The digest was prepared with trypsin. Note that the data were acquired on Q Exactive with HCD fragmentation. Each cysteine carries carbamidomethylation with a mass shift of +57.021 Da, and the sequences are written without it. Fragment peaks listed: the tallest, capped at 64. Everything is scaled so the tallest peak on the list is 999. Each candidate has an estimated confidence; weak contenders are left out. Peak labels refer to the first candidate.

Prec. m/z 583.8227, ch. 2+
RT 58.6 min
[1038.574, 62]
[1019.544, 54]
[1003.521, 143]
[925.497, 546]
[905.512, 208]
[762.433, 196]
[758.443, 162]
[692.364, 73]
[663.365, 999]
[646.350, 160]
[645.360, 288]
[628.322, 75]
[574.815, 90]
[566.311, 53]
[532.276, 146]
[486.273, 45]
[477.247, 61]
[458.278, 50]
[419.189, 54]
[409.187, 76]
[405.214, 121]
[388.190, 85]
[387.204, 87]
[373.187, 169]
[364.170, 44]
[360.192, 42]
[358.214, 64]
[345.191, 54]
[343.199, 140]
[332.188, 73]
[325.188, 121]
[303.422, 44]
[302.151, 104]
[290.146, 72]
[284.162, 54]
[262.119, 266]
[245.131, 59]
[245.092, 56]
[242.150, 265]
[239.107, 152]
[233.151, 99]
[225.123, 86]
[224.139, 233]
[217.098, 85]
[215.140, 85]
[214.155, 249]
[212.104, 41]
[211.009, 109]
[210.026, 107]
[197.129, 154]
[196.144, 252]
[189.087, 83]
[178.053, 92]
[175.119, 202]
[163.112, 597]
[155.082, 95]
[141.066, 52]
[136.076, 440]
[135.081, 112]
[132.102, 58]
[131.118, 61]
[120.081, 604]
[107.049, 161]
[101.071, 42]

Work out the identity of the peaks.
mz,ion
175.119,y1 +R
566.311,y4 +FLM
663.365,y5 +P
332.188,y5++
762.433,y6 +V
925.497,y7 +Y
1038.574,y8 +L
242.150,b2 +QL
405.214,b3 +Y
224.139,b2-H2O
225.123,b2-NH3
387.204,b3-H2O
388.190,b3-NH3
486.273,b4-H2O
101.071,a1
214.155,a2
574.815,parent-H2O++
197.129,int VP
245.131,int LM
358.214,int PFL
360.192,int YVP
120.081,imm. F
136.076,imm. Y

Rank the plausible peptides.
1) QLYVPFLMR [0.99]
Another precursor seems to contribute: FNFLILEDR (2+), giving b2 262.119, y2 290.146, b3 409.187, y3 419.189, y4 532.276, y5 645.360, y6 758.443, y7 905.512